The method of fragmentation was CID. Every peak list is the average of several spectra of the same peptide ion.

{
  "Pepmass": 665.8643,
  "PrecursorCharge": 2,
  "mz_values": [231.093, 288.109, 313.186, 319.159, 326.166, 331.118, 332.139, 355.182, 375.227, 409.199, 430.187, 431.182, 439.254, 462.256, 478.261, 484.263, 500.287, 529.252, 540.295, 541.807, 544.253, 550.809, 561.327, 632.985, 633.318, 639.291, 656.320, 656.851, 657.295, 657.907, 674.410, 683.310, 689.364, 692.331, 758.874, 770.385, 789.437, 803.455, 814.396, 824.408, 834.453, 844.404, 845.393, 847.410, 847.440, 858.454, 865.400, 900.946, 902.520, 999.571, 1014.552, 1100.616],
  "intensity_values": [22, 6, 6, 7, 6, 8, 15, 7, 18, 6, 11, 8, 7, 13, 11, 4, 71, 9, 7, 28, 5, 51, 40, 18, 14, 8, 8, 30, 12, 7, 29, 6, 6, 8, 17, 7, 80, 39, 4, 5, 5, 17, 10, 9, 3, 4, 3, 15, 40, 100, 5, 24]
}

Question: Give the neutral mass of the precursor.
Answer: From (m/z − 1.00728) × 2 we get 1329.714 Da.

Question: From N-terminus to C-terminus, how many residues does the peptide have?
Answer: 12 residues.

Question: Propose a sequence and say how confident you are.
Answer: TETPIDIVSSLR
Match confidence: 99%
Other candidates: none found

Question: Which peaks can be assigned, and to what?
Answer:
m/z 231.093: b2
m/z 326.166: int(PID)
m/z 332.139: b3
m/z 375.227: y3
m/z 439.254: int(PIDI)
m/z 462.256: y4
m/z 500.287: y9 2+
m/z 541.807: y10-H2O 2+
m/z 550.809: y10 2+
m/z 561.327: y5
m/z 639.291: b6-H2O
m/z 656.851: parent-H2O 2+
m/z 657.295: b6
m/z 674.410: y6
m/z 770.385: b7
m/z 789.437: y7
m/z 902.520: y8
m/z 999.571: y9
m/z 1100.616: y10

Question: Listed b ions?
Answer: b2, b3, b6 and b7.

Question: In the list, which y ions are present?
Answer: y3, y4, y5, y6, y7, y8, y9 and y10.

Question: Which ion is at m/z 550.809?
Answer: The annotation at m/z 550.809 is y10 2+, which stands for the last 10 residues (TPIDIVSSLR), charge 2+.